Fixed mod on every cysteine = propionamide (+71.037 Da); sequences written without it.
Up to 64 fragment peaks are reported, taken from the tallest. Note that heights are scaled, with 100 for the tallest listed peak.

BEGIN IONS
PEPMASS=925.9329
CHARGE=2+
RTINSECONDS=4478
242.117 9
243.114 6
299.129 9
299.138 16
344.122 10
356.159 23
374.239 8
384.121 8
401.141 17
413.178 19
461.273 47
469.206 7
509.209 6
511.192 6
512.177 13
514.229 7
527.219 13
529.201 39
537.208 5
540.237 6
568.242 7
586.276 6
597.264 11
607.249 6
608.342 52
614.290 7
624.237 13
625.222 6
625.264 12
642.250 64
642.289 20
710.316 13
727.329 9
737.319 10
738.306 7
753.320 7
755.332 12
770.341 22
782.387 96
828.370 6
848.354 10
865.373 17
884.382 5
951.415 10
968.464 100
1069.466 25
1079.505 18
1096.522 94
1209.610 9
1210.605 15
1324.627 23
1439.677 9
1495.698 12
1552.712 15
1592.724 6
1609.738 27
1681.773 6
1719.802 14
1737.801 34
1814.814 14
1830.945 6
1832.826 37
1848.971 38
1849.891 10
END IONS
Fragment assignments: 374.239 = y3, 461.273 = y4, 608.342 = y5, 782.387 = y6, 968.464 = y7, 1096.522 = y8, 1209.610 = y9, 1324.627 = y10, 1495.698 = y12, 1552.712 = y13, 1609.738 = y14, 1737.801 = y16, 242.117 = b3, 299.138 = b4, 356.159 = b5, 413.178 = b6, 527.219 = b7, 642.250 = b8, 755.332 = b9, 1069.466 = b11, 1079.505 = y8-NH3, 1592.724 = y14-NH3, 1719.802 = y16-H2O, 509.209 = b7-H2O, 624.237 = b8-H2O, 625.222 = b8-NH3, 737.319 = b9-H2O, 738.306 = b9-NH3, 865.373 = b10-H2O, 344.122 = int(GGND)
Best hit: [+42.0106]-AGAGGGNDIQWCFSQVK [99%]
Chemical formula: C80H119N23O26S
Precursor mass error: +5.1 ppm
Intensity explained: 66%
Bonds covered: 13 of 16
Protein: Serine/threonine-protein phosphatase 2A 55 kDa regulatory subunit B alpha isoform (PPP2R2A, P63151)
Location: 2-18
Organism: Homo sapiens
Order not shown by the fragments: G2-A3, Q15-K17

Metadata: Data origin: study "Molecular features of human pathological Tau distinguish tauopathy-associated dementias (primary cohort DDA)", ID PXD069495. This sample is of Homo sapiens origin. Recorded for this sample: material: cerebral cortex; clinical group: chronic traumatic encephalopathy; extract: sarkosyl-insoluble fraction. Protein cleavage by trypsin. For these measurements the instrument was timsTOF Pro.